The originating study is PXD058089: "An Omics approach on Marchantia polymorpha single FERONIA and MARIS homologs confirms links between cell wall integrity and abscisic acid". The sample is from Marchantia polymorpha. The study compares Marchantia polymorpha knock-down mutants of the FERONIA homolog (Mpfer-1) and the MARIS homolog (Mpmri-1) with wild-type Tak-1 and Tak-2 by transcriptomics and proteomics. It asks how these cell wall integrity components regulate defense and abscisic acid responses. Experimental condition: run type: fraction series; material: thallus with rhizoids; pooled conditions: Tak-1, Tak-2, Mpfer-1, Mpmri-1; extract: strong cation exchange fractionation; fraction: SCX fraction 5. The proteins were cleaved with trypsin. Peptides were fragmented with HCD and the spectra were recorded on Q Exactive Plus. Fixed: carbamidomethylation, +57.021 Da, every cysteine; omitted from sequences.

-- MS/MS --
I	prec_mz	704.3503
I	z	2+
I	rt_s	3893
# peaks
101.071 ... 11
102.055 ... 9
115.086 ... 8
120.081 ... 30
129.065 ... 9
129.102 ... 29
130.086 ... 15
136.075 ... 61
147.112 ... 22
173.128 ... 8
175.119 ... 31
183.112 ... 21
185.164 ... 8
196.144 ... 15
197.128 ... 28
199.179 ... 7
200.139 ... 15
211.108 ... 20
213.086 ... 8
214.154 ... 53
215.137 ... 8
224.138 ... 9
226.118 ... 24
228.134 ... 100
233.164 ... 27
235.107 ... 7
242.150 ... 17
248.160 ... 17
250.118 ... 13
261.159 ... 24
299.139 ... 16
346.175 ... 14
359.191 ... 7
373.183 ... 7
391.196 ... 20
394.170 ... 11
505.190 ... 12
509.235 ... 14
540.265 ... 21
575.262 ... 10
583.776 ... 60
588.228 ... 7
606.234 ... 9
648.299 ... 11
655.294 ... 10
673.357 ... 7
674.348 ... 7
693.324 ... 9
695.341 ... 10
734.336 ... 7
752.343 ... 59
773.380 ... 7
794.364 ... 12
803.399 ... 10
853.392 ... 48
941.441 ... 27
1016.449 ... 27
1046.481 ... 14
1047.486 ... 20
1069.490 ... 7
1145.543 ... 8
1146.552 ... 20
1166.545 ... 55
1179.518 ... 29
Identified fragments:
583.776	y10 2+
1166.545	y10
214.154	a2
120.081	immonium F
129.102	y1-H2O
941.441	y8
147.112	y1
242.150	b2
130.086	y1-NH3
794.364	y7
394.170	y3
101.071	a1
575.262	y10-NH3 2+
695.341	p-H2O 2+
102.055	immonium E
224.138	b2-H2O
693.324	y6
1069.490	y9
373.183	internal PQF
Plausible peptides:
1) QIPQFTAEVSCK | very strong, 99%
Modified residues: only the fixed ones
Formula: C61H98N16O20S
Monoisotopic mass: 1406.6864 Da
Intensity explained: 32%
Backbone bonds with an ion: 7 of 11
Stretches of unproven order: Q1-I2, A7-V9, S10-C11